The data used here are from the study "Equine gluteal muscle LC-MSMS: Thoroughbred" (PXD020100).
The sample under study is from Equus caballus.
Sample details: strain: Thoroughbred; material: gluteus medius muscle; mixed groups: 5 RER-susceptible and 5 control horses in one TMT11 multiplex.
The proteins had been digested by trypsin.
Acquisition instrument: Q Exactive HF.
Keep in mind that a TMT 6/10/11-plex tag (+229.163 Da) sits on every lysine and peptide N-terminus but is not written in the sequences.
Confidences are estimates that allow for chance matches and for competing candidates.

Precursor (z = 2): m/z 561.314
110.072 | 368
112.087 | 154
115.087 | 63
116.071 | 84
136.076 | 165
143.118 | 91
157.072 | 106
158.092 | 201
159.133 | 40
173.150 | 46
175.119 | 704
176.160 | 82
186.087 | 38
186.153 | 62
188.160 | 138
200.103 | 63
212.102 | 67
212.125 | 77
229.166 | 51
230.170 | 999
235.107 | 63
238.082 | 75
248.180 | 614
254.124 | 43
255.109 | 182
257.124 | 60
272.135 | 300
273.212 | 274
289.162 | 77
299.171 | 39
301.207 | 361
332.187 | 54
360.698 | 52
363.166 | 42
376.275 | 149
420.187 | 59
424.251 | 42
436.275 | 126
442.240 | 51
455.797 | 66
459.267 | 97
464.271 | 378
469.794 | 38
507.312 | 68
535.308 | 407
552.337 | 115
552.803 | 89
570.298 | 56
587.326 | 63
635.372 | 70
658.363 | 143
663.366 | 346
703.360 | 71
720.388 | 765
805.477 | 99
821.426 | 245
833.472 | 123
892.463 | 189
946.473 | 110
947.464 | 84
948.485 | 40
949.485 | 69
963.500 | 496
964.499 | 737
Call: AYAQGINR
Posterior probability: 0.99
Mods: only the fixed ones | Formula: C46[13C]4H81N14[15N]O14 | Backbone bonds with an ion: 7 of 7 | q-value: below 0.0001 | Source protein: Citrate synthase (CS, F6XMS1) | Location: 184-191 | Protein's organism: Equus caballus | Residues the ladder does not order: none
Interpreted peaks: 230.170 -> tag ion, 720.388 -> b5, 175.119 -> y1, 535.308 -> b3, 464.271 -> b2, 301.207 -> b1, 663.366 -> b4, 272.135 -> y2-NH3, 273.212 -> a1, 821.426 -> y7, 158.092 -> y1-NH3, 136.076 -> immonium Y, 112.087 -> immonium R-NH3, 658.363 -> y6, 436.275 -> a2, 833.472 -> b6, 805.477 -> a6, 459.267 -> y4, 552.803 -> prec-NH3++, 289.162 -> y2, 703.360 -> b5-NH3, 635.372 -> a4, 507.312 -> a3, 200.103 -> int AQ, 587.326 -> y5, 235.107 -> int YA, 257.124 -> int AQG, 420.187 -> int YAQG, 570.298 -> y5-NH3, 442.240 -> y4-NH3, 363.166 -> int YAQ, 299.171 -> int QGI, 186.087 -> int QG